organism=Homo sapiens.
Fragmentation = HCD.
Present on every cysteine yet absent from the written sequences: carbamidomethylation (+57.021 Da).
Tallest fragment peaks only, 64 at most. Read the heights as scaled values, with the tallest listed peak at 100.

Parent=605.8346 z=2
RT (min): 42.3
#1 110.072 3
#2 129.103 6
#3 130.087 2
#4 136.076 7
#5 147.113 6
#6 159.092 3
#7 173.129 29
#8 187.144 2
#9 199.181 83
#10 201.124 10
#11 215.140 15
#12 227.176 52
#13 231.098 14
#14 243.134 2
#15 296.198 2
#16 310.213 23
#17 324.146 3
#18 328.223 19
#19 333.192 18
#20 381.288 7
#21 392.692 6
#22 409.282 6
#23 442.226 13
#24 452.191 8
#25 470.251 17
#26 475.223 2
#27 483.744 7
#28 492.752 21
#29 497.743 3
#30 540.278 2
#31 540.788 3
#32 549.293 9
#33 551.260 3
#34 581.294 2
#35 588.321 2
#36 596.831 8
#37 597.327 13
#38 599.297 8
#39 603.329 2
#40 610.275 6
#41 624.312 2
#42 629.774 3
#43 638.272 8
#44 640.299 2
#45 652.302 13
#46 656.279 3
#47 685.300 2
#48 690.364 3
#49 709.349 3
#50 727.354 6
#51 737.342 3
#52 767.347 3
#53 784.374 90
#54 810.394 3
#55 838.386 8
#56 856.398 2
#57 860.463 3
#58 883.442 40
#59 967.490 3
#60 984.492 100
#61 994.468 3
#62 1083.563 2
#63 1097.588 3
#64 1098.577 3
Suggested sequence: LLTVGQEHWK - near certain, 99%
Molecular formula: C56H87N15O15
Error: +3.3 ppm
Cleavages seen: 9 of 9
Protein match: Sorting nexin-9 (SNX9, Q9Y5X1)
Species: Homo sapiens
Residues whose order the peaks leave open: none
Assignments: 110.07 is imm(H), 129.10 is y1-H2O, 130.09 is y1-NH3, 147.11 is y1, 159.09 is imm(W), 173.13 is internal TV-CO, 187.14 is internal LT-CO, 199.18 is a2, 201.12 is internal TV, 215.14 is internal LT, 227.18 is b2, 310.21 is b3-H2O, 324.15 is internal HW, 328.22 is b3, 333.19 is y2, 392.69 is y6(2+), 409.28 is b4-H2O, 442.23 is y7(2+), 452.19 is internal GQEH, 470.25 is y3, 483.74 is y8-H2O(2+), 492.75 is y8(2+), 549.29 is y9(2+), 596.83 is p-H2O(2+), 597.33 is p-NH3(2+), 599.30 is y4, 709.35 is y5-H2O, 727.35 is y5, 767.35 is y6-NH3, 784.37 is y6, 860.46 is b8-H2O, 883.44 is y7, 984.49 is y8, 1097.59 is y9